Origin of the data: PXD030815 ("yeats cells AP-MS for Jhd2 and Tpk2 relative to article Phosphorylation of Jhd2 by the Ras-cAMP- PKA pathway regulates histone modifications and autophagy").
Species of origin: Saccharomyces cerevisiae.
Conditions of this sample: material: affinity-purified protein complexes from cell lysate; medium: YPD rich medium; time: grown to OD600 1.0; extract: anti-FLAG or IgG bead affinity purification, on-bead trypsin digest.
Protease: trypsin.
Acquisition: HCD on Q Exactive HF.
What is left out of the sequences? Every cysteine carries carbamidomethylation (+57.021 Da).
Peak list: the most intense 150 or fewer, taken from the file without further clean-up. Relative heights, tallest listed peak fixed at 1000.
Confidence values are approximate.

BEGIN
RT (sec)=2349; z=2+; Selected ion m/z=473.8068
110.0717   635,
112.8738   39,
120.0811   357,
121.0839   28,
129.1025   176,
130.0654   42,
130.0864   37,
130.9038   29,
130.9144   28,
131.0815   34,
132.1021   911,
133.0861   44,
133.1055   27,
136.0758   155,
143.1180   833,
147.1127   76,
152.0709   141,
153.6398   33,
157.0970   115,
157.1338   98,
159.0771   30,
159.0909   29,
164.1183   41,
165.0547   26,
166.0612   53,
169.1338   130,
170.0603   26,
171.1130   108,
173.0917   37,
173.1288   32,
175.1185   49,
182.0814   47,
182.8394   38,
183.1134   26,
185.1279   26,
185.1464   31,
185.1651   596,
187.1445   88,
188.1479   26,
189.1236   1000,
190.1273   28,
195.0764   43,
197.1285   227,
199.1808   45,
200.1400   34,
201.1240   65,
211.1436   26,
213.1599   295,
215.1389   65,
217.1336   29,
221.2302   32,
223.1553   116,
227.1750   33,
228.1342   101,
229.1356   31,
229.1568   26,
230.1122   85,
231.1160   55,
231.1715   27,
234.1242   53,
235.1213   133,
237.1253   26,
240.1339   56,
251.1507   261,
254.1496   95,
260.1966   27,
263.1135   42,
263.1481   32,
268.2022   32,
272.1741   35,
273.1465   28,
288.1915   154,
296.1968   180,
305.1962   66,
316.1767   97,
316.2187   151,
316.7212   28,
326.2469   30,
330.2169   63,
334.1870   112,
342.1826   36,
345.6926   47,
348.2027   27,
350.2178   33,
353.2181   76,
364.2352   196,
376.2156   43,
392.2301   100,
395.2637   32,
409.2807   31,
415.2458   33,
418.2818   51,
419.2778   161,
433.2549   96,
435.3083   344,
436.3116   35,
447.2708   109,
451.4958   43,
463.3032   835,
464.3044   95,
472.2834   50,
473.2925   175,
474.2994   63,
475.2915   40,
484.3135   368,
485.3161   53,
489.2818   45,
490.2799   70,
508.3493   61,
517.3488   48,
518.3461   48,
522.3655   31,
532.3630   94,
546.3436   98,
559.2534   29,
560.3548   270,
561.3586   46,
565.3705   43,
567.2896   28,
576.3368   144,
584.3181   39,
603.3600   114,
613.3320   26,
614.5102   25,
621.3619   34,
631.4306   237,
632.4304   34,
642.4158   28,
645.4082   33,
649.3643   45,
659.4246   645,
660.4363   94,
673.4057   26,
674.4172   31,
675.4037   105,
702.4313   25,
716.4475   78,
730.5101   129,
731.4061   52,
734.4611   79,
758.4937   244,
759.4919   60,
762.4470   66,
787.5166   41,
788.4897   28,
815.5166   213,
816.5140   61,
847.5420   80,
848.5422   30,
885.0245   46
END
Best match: VLIHPVVGL
Match confidence: 0.99
Modified residues: none
Monoisotopic mass: 945.6011 Da
Mass error: -2.2 ppm
Cleavages seen: 8 of 8
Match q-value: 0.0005
From protein: Sulfate adenylyltransferase (MET3, P08536)
Protein positions: 219-227
Neutral mass: 945.599 Da
Termini: one end was not made by the enzyme
Residues the ladder does not order: none
Peak identities: imm. H at 110.0717, int VG-CO at 129.1025, y1+ at 132.1021, y1+ 13C at 133.1055, int VG at 157.0970, int PV-CO at 169.1338, y2-H2O+ at 171.1130, a2+ at 185.1651, y2+ at 189.1236, y2+ 13C at 190.1273, int PV at 197.1285, int LI-CO at 199.1808, b2+ at 213.1599, int IH-CO at 223.1553, int LI at 227.1750, int HP at 235.1213, int IH at 251.1507, y3+ at 288.1915, int PVV at 296.1968, b3+ at 326.2469, b6++ at 330.2169, int HPV at 334.1870, int IHP at 348.2027, int PVVG at 353.2181, int LIH at 364.2352, int HPVV at 433.2549, a4+ at 435.3083, a4+ 13C at 436.3116, int IHPV at 447.2708, b4+ at 463.3032, b4+ 13C at 464.3044, y5+ at 484.3135, y5+ 13C at 485.3161, a5+ at 532.3630, b5+ at 560.3548, b5+ 13C at 561.3586, a6+ at 631.4306, a6+ 13C at 632.4304, b6+ at 659.4246, y7+ at 734.4611, b7+ at 758.4937, b7+ 13C at 759.4919, a8+ at 787.5166, b8+ at 815.5166, b8+ 13C at 816.5140, y8+ at 847.5420, y8+ 13C at 848.5422